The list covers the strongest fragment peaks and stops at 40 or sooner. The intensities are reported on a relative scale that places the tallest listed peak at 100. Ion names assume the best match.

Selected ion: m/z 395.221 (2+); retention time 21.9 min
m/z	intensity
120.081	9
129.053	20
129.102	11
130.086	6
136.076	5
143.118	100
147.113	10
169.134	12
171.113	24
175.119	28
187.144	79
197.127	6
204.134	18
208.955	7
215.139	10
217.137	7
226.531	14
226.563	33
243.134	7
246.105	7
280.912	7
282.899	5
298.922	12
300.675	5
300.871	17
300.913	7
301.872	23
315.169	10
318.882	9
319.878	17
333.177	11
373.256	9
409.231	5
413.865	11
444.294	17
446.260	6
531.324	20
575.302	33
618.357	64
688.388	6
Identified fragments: a(2) 187.144; y(5) 575.302; y(2) 204.134; y(1)-H2O 129.102; y(3) 333.177; y(1) 147.113; b(2) 215.139; y(3)-H2O 315.169; y(4) 446.260; y(1)-NH3 130.086; b(2)-H2O 197.127; y(6) 688.388
Top hit: TIELEGK - very high
Mods: none; Cleavages seen: 6 of 6; Precursor neutral mass: 788.427 Da
Probable second peptide in the scan: GLSSAVVR/2 at m/z 394.73, with b(2) 171.113; y(1) 175.119; y(3) 373.256; y(4) 444.294; y(5) 531.324; y(6) 618.357

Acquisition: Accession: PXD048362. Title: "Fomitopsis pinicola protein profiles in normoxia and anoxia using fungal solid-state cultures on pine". Taxonomy: Fomitopsis pinicola. The digest was prepared with trypsin. The peptides were measured on Orbitrap Exploris 480.